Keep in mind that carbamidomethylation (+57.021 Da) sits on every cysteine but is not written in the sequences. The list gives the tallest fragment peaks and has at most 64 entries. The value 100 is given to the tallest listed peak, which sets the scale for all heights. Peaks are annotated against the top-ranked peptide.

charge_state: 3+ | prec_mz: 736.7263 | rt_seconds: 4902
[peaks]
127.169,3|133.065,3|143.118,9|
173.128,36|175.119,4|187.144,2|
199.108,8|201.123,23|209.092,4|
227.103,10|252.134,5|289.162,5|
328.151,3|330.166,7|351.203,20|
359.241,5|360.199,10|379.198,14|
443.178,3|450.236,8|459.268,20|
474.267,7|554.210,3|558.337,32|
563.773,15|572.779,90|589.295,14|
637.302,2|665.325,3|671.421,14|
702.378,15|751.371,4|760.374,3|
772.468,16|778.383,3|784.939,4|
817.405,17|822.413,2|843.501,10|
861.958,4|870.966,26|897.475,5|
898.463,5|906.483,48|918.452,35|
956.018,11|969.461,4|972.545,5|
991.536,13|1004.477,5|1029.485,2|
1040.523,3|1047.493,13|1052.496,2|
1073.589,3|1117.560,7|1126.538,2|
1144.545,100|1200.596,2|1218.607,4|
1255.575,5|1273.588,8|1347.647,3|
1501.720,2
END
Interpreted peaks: y1+ +R at 175.119, y3+ +GG at 289.162, y4+ +A at 360.199, y5+ +V at 459.268, y6+ +V at 558.337, y7+ +I at 671.421, y8+ +T at 772.468, y9+ +A at 843.501, y10+ +E at 972.545, y11+ +T at 1073.589, y15++ at 784.939, y17++ +GD at 870.966, y18++ +A at 906.483, y19++ +V at 956.018, y20++ +A at 991.536, b2+ +EP at 227.103, y17-H2O++ at 861.958, y18-H2O++ at 897.475, b2-H2O+ at 209.092, b4-H2O+ at 379.198, b5-H2O+ at 450.236, b8-H2O+ at 778.383, b10-H2O+ at 1004.477, b11-H2O+ at 1117.560, b12-H2O+ at 1218.607, b13-H2O+ at 1347.647, b15-H2O++ at 760.374, b16-NH3++ at 817.405, a2+ at 199.108
Ranked matches:
  EPAVAGDRPELTEATIVVAGGR [confident]
Molecular formula: C94H158N28O33; Bonds covered: 15 of 21; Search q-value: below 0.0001; From protein: Electron transfer flavoprotein subunit alpha (etfA, P9WNG9); Protein positions: 185-206; Neutral mass: 2207.157 Da

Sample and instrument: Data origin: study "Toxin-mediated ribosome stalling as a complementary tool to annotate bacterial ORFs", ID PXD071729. Organism: Mycobacterium tuberculosis H37Rv. Proteolysis: trypsin. Source instrument: Orbitrap Eclipse.